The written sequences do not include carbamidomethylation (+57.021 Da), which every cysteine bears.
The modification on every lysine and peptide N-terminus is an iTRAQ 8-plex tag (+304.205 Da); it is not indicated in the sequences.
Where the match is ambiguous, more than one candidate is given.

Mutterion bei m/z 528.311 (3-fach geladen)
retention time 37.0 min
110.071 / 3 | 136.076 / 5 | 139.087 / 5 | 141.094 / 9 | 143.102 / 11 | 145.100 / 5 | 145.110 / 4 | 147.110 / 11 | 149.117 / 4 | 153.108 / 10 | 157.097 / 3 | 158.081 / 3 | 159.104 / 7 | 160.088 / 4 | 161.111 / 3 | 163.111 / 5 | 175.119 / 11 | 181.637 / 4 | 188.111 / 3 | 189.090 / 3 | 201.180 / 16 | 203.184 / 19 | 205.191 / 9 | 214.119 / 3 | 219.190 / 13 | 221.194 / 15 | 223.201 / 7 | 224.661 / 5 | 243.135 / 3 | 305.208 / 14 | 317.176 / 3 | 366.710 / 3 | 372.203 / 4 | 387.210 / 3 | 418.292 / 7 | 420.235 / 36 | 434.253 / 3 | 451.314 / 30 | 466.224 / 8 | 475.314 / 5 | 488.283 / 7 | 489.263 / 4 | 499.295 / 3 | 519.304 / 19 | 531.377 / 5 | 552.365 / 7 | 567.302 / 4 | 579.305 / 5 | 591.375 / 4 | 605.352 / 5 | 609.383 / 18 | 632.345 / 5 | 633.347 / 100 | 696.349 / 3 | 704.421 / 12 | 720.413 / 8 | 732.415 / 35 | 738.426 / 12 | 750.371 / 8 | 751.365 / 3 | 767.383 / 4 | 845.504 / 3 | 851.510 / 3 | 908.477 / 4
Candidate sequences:
1. DVNVIEGTK (confidence 99%)
Modifications: only the fixed ones
Molecular formula: C55[13C]14H119N17[15N]2O22
Intensity explained: 50%
Backbone bonds with an ion: 8 of 8
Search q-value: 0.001
Precursor neutral mass: 1581.911 Da
What each peak is:
int. VN	214.12
int. IE	243.14
b1	420.24
y1	451.31
b2	519.30
y2	552.37
y3-18	591.38
a3	605.35
y3	609.38
b3	633.35
a4	704.42
y4-18	720.41
b4	732.42
y4	738.43
b5	845.50
y5	851.51

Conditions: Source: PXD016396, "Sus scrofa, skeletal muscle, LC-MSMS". The sample material stems from Sus scrofa domesticus. Digestion was done with trypsin. Spectra from Orbitrap Fusion, fragmentation method HCD.